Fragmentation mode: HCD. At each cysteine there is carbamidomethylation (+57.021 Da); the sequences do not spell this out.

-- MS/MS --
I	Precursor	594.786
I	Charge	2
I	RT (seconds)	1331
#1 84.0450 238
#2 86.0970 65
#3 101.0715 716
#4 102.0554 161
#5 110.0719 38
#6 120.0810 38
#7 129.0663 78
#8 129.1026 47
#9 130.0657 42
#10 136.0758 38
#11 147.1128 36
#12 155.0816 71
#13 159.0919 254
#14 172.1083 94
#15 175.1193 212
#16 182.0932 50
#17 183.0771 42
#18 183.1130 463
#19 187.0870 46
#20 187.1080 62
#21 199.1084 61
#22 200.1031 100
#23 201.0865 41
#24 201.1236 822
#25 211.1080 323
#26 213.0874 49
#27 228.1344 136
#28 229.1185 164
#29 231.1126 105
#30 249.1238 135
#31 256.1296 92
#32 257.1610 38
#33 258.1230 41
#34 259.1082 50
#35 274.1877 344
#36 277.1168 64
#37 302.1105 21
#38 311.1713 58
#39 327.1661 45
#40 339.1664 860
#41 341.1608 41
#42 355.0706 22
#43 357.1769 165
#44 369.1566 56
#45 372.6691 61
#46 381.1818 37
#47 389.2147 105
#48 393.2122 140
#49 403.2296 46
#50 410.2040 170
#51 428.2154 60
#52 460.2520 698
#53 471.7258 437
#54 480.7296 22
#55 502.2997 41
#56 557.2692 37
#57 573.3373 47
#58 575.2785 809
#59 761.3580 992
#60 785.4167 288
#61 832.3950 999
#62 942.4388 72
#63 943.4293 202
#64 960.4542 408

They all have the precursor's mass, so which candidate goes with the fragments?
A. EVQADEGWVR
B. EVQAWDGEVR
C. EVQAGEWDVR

(B)
The b and y ion matches total 10 for A, 13 for B and 11 for C.

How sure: 0.99
Fragment ions:
84.05 → imm. E-H2O
101.07 → imm. Q
102.06 → a1+
159.09 → imm. W
172.11 → QA-CO internal
175.12 → y1+
200.10 → QA internal
201.12 → a2+
211.11 → b2-H2O+
228.13 → VQ internal
229.12 → b2+
257.16 → y2-NH3+
258.12 → AW internal
274.19 → y2+
339.17 → b3-H2O+
357.18 → b3+
372.67 → y6-NH3++
381.18 → y6++
403.23 → y3+
410.20 → b4-H2O+
428.22 → b4+
460.25 → y4+
471.73 → y8-H2O++
480.73 → y8++
557.27 → y5-H2O+
575.28 → y5+
761.36 → y6+
832.40 → y7+
942.44 → y8-H2O+
943.43 → y8-NH3+
960.45 → y8+